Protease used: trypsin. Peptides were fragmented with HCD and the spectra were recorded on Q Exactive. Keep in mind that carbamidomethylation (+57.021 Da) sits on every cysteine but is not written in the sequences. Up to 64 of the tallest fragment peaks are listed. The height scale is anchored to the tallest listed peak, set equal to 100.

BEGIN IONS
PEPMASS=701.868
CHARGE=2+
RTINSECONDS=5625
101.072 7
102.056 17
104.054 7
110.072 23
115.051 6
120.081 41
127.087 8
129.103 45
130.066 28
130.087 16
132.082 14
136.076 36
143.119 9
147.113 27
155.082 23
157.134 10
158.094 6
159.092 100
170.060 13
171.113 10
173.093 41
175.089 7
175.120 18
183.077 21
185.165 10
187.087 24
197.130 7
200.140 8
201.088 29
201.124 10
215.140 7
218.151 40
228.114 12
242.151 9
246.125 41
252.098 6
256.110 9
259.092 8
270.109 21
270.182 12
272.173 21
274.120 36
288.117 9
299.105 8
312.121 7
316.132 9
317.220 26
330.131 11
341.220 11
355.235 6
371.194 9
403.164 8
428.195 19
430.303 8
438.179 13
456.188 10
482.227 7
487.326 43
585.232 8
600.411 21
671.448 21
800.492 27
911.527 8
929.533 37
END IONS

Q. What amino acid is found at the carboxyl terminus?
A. Lysine, symbol K.

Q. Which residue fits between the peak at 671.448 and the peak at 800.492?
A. A gap of 129.044 fits glutamate (E), residue mass 129.043.

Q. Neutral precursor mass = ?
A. Neutral mass: 1401.721 Da; formula: (m/z − 1.00728) × 2.

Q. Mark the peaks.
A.
- 147.113: y1 +K
- 218.151: y2 +A
- 317.220: y3 +V
- 430.303: y4 +L
- 487.326: y5 +G
- 600.411: y6 +I
- 671.448: y7 +A
- 800.492: y8 +E
- 929.533: y9 +E
- 201.088: b2 +EA
- 288.117: b3 +S
- 129.103: y1-H2O
- 130.087: y1-NH3
- 200.140: y2-H2O
- 201.124: y2-NH3
- 911.527: y9-H2O
- 183.077: b2-H2O
- 270.109: b3-H2O
- 456.188: b4-H2O
- 585.232: b5-H2O
- 102.056: a1
- 173.093: a2
- 143.119: internal IG-CO
- 171.113: internal IG
- 242.151: internal AIG
- 246.125: internal SW-CO
- 256.110: internal SW-H2O
- 259.092: internal EE
- 270.182: internal GLV
- 274.120: internal SW
- 312.121: internal EEA-H2O
- 316.132: internal WE
- 330.131: internal EEA
- 341.220: internal GLVA
- 355.235: internal AIGL
- 371.194: internal EAIG
- 403.164: internal SWE
- 159.092: W immonium

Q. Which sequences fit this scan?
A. {"EASWEEAIGLVAK": 0.99}